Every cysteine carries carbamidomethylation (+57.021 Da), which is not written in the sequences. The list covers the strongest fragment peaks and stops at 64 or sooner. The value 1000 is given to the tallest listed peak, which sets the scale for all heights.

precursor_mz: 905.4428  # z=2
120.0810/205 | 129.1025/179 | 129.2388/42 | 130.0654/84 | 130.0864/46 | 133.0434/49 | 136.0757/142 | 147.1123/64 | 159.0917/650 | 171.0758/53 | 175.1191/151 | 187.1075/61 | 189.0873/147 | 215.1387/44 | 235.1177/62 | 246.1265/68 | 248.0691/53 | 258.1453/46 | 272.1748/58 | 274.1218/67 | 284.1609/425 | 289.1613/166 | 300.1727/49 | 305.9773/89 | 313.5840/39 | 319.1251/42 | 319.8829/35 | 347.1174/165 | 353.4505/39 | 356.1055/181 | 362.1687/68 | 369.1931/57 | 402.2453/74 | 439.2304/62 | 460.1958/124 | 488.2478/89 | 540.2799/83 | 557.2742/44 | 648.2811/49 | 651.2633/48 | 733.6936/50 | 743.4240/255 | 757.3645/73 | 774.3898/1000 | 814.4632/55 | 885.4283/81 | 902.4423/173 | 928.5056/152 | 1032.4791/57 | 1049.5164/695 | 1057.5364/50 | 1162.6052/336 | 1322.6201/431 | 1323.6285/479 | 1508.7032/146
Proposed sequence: STLWCIFQPHTYTR (0.99)
Modified residues: only the fixed ones
Molecular formula: C83H120N22O22S
Monoisotopic mass: 1808.8668 Da
Mass error: +2.3 ppm
Intensity explained: 74%
Organism: Clostridioides difficile
Observed mass: 1808.871 Da
Residues the ladder does not order: S1-T2, P9-H10, Y12-T13
Ions assigned:
120.0810  immonium F
133.0434  immonium C(cam)
136.0757  immonium Y
159.0917  immonium W
171.0758  b(2)-18
175.1191  y(1)
189.0873  b(2)
215.1387  TL internal
235.1177  PH internal
246.1265  CI-28 internal
272.1748  LW-28 internal
274.1218  CI internal
284.1609  b(3)-18
300.1727  LW internal
319.1251  WC-28 internal
347.1174  WC internal
439.2304  y(3)
488.2478  b(4)
540.2799  y(4)
648.2811  b(5)
757.3645  y(6)-17
774.3898  y(6)
885.4283  y(7)-17
902.4423  y(7)
1032.4791  y(8)-17
1049.5164  y(8)
1162.6052  y(9)
1322.6201  y(10)
1323.6285  y(10) iso1
1508.7032  y(11)

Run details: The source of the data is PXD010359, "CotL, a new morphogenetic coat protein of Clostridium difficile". The sample originates from Clostridioides difficile 630. Conditions of this sample: strain: 630; material: spores; extract: total spore proteins, urea 8 M. The protease used was trypsin. For these measurements the instrument was Q Exactive HF and fragmentation was done by HCD.